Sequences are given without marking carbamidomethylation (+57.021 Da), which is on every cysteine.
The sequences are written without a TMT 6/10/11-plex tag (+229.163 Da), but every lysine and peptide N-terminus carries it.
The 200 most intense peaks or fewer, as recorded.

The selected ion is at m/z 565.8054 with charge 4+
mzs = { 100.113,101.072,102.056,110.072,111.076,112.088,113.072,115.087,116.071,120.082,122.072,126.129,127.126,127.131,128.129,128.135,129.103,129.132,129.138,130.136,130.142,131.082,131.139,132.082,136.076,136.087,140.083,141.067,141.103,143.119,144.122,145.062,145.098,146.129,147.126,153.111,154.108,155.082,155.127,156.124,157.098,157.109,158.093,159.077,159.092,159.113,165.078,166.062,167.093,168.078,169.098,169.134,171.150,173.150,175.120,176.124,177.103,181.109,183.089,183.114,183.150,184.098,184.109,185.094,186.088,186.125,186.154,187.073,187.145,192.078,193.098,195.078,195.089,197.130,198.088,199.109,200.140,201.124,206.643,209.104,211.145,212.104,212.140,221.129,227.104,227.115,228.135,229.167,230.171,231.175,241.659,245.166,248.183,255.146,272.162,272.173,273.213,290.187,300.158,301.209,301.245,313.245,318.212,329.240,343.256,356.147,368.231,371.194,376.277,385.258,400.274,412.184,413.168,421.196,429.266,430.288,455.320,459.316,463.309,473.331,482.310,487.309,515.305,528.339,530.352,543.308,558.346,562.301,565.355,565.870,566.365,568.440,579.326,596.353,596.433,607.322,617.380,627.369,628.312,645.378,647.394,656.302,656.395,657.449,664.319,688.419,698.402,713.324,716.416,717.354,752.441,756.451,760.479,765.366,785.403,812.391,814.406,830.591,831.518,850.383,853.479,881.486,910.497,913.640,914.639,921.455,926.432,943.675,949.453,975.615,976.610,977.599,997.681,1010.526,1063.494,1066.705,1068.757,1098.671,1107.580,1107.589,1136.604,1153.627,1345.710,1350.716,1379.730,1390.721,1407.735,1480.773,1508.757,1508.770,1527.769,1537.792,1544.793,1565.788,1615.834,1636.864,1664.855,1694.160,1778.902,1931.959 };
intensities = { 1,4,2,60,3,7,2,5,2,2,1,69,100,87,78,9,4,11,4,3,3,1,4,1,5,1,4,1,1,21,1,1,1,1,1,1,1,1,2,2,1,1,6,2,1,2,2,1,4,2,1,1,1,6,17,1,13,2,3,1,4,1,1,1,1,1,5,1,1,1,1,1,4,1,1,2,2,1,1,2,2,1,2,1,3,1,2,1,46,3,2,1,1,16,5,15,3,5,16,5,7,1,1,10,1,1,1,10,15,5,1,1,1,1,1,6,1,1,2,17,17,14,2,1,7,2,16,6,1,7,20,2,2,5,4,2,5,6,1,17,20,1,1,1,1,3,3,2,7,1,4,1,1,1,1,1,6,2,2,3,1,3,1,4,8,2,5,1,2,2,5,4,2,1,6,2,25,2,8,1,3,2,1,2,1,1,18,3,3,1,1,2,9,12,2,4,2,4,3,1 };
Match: VTGASAHGSRPEEGVNPLPR
Certainty: almost certain
Modifications: only the fixed ones
Precursor error: +0.1 ppm
Backbone bonds with an ion: 18 of 19
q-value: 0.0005
Measured neutral mass: 2259.192 Da
Residues the ladder does not order: S9-R10
Fragment annotation: [(102.056, "Imm-E"), (110.072, "Imm-H"), (111.076, "Imm-H+i"), (112.088, "Imm-R-17"), (126.129, "reporter"), (127.126, "reporter"), (127.131, "reporter"), (128.129, "reporter"), (128.135, "reporter"), (129.103, "internal-GV-28"), (129.132, "reporter"), (129.138, "reporter"), (130.136, "reporter"), (130.142, "reporter"), (131.082, "internal-TG-28"), (131.139, "reporter"), (141.067, "internal-TG-18"), (145.062, "internal-GS"), (157.098, "internal-GV"), (157.109, "y_1-18"), (158.093, "y_1-17"), (159.077, "internal-TG"), (167.093, "internal-HG-28"), (175.120, "y_1"), (176.124, "y_1+i"), (181.109, "internal-AH-28"), (183.150, "internal-PL-28"), (184.109, "internal-NP-28"), (187.073, "internal-EG"), (195.089, "internal-HG"), (199.109, "internal-PE-28"), (209.104, "internal-AH"), (211.145, "internal-PL"), (212.104, "internal-NP"), (227.104, "internal-PE"), (230.171, "cleaved tag"), (231.175, "cleaved tag+i"), (241.659, "y_4^2"), (255.146, "y_2-17"), (272.173, "y_2"), (301.245, "a_1"), (329.240, "b_1"), (356.147, "internal-PEE"), (368.231, "y_3-17"), (385.258, "y_3"), (413.168, "internal-PEEG"), (430.288, "b_2"), (459.316, "a_3"), (482.310, "y_4"), (487.309, "b_3"), (530.352, "a_4"), (558.346, "b_4"), (579.326, "y_5-17"), (596.353, "y_5"), (617.380, "a_5"), (627.369, "b_5-18"), (645.378, "b_5"), (688.419, "a_6"), (698.402, "b_6-18"), (716.416, "b_6"), (752.441, "y_7"), (853.479, "b_7"), (881.486, "y_8"), (910.497, "b_8"), (1010.526, "y_9"), (1107.580, "y_10"), (1136.604, "b_10-17"), (1153.627, "b_10"), (1350.716, "y_12"), (1379.730, "b_12"), (1390.721, "y_13-17"), (1407.735, "y_13"), (1480.773, "a_13"), (1508.757, "b_13"), (1527.769, "y_14-17"), (1537.792, "a_14"), (1544.793, "y_14"), (1565.788, "b_14"), (1615.834, "y_15"), (1636.864, "a_15"), (1664.855, "b_15"), (1778.902, "b_16"), (1931.959, "y_19")]

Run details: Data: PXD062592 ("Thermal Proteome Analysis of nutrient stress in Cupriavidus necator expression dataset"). Material from Cupriavidus necator H16 was analysed. Conditions of this sample: strain: H16; material: cells. The protease used was trypsin. Analysis was carried out on Q Exactive. The software merged each recognised isotope cluster into one peak at charge 1.